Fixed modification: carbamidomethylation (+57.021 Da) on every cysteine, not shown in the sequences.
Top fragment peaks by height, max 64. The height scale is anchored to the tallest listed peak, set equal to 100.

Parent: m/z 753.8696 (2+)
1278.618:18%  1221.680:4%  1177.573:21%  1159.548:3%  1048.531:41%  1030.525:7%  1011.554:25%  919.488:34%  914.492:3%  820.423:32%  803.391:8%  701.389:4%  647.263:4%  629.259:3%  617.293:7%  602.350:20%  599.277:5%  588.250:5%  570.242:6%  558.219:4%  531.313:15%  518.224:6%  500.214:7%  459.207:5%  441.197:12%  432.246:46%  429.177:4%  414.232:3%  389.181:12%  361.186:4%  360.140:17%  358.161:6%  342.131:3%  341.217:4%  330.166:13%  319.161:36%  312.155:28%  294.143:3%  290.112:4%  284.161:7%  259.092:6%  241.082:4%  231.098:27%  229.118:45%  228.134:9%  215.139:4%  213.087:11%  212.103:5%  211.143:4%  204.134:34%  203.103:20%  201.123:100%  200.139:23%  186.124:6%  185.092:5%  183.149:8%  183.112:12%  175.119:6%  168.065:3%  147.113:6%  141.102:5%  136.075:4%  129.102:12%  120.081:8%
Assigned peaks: {"y1-H2O": 129.102, "y1": 147.113, "y2-H2O": 186.124, "a2": 201.123, "internal TE-CO": 203.103, "y2": 204.134, "internal TE-H2O": 213.087, "internal LT": 215.139, "b2": 229.118, "internal TE": 231.098, "internal EE-H2O": 241.082, "internal EE": 259.092, "internal W(diox)A": 290.112, "b3-H2O": 312.155, "y3": 319.161, "b3": 330.166, "internal TEE-H2O": 342.131, "internal EEV": 358.161, "internal TEE": 360.140, "internal VW(diox)A": 389.181, "y4-H2O": 414.232, "y4": 432.246, "b4-H2O": 441.197, "b4": 459.207, "internal EVW(diox)A": 518.224, "y5": 531.313, "b5-H2O": 570.242, "b5": 588.250, "y6": 602.350, "y7-NH3": 803.391, "y7": 820.423, "y8": 919.488, "y9-H2O": 1030.525, "y9": 1048.531, "y10": 1177.573, "y11": 1278.618}
Top hit: DLTEEVW(diox)AVLDGK, fairly high, 90%
Calculated mass: 1505.7250 Da
Bonds covered: 11 of 12
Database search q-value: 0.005
Neutral mass: 1505.725 Da
Order not fixed by the main ion series: D1-L2

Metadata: Organism: Verticillium dahliae JR2. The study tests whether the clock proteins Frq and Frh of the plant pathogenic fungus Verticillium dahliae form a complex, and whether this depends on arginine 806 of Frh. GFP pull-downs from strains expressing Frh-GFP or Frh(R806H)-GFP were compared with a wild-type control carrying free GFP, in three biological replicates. Recorded for this sample: strain: JR2; material: mycelium; medium: simulated xylem medium; time: 2 days; extract: GFP pull-down eluate. The digestion used trypsin. Instrument used: Q Exactive HF. Processing: isotope clusters collapsed and converted to charge 1; other peaks left as measured.